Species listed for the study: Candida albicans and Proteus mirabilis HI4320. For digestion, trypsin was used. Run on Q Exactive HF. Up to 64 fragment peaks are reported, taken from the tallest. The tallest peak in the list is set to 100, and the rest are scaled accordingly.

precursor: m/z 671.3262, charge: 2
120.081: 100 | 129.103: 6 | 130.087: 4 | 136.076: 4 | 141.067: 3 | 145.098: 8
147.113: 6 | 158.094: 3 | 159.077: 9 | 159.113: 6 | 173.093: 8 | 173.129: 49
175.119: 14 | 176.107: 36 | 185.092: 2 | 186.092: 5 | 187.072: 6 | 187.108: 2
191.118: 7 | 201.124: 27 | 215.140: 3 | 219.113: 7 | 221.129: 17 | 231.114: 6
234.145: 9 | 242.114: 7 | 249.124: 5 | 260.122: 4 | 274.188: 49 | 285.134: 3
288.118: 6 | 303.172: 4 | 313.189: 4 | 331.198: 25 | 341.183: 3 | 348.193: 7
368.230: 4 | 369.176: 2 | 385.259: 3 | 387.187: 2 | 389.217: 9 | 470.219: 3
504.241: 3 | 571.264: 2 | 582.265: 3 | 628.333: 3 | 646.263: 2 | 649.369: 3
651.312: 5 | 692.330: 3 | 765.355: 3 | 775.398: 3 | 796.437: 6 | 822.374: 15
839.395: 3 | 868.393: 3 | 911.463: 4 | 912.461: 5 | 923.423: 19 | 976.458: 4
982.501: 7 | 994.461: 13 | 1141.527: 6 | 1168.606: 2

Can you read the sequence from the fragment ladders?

Precursor m/z 671.3262, charge 2+, neutral mass 1340.638 Da.

With water plus a proton (19.018) as the starting point, the y ladder from the C-terminus reads:
y1 175.119: +156.101 = R
y2 274.188: +99.069 = V
y3 389.217: +115.029 = D
y4 504.241: +115.024 = D
y5 651.312: +147.071 = F
y6 765.355: +114.043 = N
y7 822.374: +57.019 = G
y8 923.423: +101.049 = T
y9 994.461: +71.038 = A
y10 1141.527: +147.066 = F
Interval from the last y ion to the full peptide (MH+): 200.12 = a gap that may be L/I + S, or T + V (this step gives no order)

b ladder, starting at 1.007 for a proton, read from the N-terminus:
b2 201.124: +200.117 = a gap that may be L/I + S, or T + V (this step gives no order)
b3 348.193: +147.069 = F

Reading, N- to C-terminus: <200.117>FATGNFDDVR (unresolved stretches are given as masses).

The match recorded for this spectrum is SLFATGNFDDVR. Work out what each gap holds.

SL weighs 200.116, for the gap of 200.117.
Calculated mass 1340.636 Da; observed 1340.638 Da.

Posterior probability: 99%
Annotated peaks:
| m/z | ion |
|---|---|
| 120.081 | immonium F |
| 274.188 | y2 |
| 173.129 | a2 |
| 201.124 | b2 |
| 923.423 | y8 |
| 822.374 | y7 |
| 175.119 | y1 |
| 994.461 | y9 |
| 159.077 | internal-TG |
| 389.217 | y3 |
| 191.118 | internal-FA-CO |
| 348.193 | b3 |
| 219.113 | internal-FA |
| 1141.527 | y10 |
| 651.312 | y5 |
| 976.458 | y9-H2O |
| 765.355 | y6 |
| 158.094 | y1-NH3 |
| 504.241 | y4 |
| 141.067 | internal-TG-H2O |
| 571.264 | y10^2 |
Further peaks fit a co-eluting peptide: TASVADFYTPIR (2+), giving b2 173.093, b3 260.122, y3 385.259, y5 649.369, b7 692.330, y6 796.437, y7 911.463, y8 982.501, y10 1168.606